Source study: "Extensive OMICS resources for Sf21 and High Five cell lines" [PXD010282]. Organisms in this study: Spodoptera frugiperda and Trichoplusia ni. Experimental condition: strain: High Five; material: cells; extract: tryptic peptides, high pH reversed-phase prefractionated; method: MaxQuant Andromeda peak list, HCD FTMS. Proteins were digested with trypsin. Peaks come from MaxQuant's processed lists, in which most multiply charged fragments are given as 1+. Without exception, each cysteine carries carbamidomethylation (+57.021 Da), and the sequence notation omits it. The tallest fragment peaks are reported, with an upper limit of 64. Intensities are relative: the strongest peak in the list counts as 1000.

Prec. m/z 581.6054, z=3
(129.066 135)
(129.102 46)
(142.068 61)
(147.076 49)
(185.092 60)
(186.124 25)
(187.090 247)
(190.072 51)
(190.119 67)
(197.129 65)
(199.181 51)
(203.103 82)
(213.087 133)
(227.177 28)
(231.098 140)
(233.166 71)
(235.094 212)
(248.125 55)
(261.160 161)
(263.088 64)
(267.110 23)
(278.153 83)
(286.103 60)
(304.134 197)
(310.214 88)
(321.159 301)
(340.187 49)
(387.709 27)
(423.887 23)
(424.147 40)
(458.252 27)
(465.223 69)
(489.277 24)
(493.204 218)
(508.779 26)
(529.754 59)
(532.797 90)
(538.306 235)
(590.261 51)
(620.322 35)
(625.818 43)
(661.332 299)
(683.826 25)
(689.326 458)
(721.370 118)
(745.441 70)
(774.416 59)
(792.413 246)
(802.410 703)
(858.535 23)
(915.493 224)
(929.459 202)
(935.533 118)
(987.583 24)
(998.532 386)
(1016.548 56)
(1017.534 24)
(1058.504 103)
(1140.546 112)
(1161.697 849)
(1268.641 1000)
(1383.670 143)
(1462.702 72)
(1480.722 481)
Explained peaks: 620.322 [y5] | 721.370 [y6] | 792.413 [y7] | 929.459 [y8] | 1058.504 [y9] | 529.754 [y9++] | 1268.641 [y11] | 1383.670 [y12] | 1480.722 [y13] | 263.088 [b2] | 129.102 [y1-H2O] | 625.818 [y11-H2O++] | 683.826 [y12-NH3++] | 1462.702 [y13-H2O] | 235.094 [a2] | 340.187 [internal PLE] | 689.326 [internal PDPLEH]
Peptide: MMPDPLEHATGMERK (confidence 0.99)
Modified residues: none; Chemical formula: C72H119N21O23S3; Calculated mass: 1741.7950 Da; Intensity explained: 36%; Order not shown by the fragments: P5-L6, G11-K15